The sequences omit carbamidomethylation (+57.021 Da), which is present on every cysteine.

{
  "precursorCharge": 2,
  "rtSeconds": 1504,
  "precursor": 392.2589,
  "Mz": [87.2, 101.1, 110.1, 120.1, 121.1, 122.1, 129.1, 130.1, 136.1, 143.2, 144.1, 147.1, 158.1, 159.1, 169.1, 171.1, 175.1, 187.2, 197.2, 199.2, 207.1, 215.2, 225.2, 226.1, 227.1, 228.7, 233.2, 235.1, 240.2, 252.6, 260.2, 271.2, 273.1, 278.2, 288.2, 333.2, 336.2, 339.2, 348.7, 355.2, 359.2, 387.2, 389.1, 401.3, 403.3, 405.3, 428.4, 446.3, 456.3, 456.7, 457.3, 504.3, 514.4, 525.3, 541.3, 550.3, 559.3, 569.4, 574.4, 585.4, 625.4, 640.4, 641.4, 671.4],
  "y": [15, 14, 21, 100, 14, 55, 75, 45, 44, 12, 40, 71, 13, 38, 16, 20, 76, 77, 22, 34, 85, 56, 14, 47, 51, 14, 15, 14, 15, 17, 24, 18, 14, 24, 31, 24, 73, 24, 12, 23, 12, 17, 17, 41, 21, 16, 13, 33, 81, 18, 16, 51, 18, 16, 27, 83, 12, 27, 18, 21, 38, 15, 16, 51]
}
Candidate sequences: {"TLIPALR": "confident, 99%"}
PTMs: none
Formula: C36H66N10O9
Calculated mass: 782.5014 Da
Order taken from the database: T1-L2
Fragment assignments: 456.3 (y4), 187.2 (a2), 175.1 (y1), 215.2 (b2), 288.2 (y2), 569.4 (y5), 197.2 (b2-H2O), 271.2 (y2-NH3), 228.7 (y4^2+), 158.1 (y1-NH3), 359.2 (y3)

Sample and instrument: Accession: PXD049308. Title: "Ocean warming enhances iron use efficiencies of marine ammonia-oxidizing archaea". Taxon: Nitrosopumilus maritimus SCM1. Protein cleavage by trypsin. The instrument used was Orbitrap Fusion. Expect fragment mass errors of up to 0.5 m/z.